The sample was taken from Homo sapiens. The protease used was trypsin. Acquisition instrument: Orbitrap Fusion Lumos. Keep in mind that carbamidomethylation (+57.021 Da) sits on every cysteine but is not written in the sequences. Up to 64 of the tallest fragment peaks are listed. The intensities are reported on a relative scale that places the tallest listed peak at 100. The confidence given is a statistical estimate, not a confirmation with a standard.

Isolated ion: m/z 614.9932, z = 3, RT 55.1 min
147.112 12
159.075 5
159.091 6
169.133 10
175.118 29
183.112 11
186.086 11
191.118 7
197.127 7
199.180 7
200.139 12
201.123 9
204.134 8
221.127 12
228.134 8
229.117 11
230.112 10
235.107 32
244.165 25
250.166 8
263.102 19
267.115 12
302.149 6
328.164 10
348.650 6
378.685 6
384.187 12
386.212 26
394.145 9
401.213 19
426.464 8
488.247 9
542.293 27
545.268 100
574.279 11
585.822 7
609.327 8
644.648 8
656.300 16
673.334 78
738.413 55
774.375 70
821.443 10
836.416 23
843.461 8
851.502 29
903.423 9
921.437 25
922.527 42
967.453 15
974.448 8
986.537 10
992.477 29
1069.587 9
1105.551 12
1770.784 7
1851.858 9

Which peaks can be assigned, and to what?
169.133 [internal PV-CO], 175.118 [y_1], 186.086 [internal AN], 197.127 [internal PV], 230.112 [internal TQ], 328.164 [y_6-H2O++], 378.685 [y_7-H2O++], 384.187 [y_3-NH3], 401.213 [y_3], 488.247 [y_4], 542.293 [b_5], 545.268 [y_5], 585.822 [b_11++], 609.327 [p-NH3+++], 656.300 [y_6-NH3], 673.334 [y_6], 738.413 [b_7], 774.375 [y_7], 851.502 [b_8], 903.423 [y_8-H2O], 921.437 [y_8], 922.527 [b_9], 992.477 [y_9], 1069.587 [b_10], 1105.551 [y_10]

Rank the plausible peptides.
KVANEPVLAFTQGSPER
Reliability: firm
Also possible: none

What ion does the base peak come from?
m/z 545.268 is labelled y_5, which refers to the last 5 residues (GSPER), charge 1+.

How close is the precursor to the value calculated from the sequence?
We calculate m/z 614.9951, so the error is -3.1 ppm.